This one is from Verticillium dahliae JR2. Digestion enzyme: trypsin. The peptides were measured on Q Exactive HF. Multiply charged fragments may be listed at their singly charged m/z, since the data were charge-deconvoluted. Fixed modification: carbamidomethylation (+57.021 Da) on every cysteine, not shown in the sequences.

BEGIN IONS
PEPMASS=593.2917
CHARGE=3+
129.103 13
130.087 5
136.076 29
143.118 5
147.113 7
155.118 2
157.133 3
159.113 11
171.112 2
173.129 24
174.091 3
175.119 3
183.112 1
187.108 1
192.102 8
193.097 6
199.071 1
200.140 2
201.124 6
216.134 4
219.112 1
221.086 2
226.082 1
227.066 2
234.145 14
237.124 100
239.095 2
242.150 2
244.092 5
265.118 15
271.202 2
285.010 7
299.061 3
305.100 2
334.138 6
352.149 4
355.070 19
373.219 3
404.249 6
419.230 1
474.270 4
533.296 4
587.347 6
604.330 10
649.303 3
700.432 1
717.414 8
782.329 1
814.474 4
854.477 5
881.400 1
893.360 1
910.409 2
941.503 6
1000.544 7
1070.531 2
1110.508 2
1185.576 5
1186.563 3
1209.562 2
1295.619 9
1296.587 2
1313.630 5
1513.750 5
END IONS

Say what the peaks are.
y1-18 at 129.103, y1-17 at 130.087, imm. Y at 136.076, internal VA-28 at 143.118, y1 at 147.113, internal VA at 171.112, internal SI-28 at 173.129, internal SI-18 at 183.112, internal SI at 201.124, y2-18 at 216.134, y2 at 234.145, a2 at 237.124, internal IQ at 242.150, internal QD at 244.092, b2 at 265.118, b3-18 at 334.138, b3 at 352.149, y4 at 404.249, y8-17(2+) at 419.230, y5 at 533.296, y6 at 604.330, y7 at 717.414, y8 at 854.477, y9 at 941.503, y11 at 1185.576, y12-18 at 1295.619, y12 at 1313.630, y14 at 1513.750

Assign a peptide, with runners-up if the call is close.
TYSIQDESHLAEVASK (0.99)

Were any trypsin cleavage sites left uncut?
Zero.

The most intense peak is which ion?
The peak at m/z 237.124 is a2: the first 2 residues (TY), charge 1+, minus CO.

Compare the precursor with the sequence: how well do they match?
Theoretical m/z = 593.2916, thus error = +0.1 ppm.

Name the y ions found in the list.
y1, y2, y4, y5, y6, y7, y8, y9, y11, y12 and y14.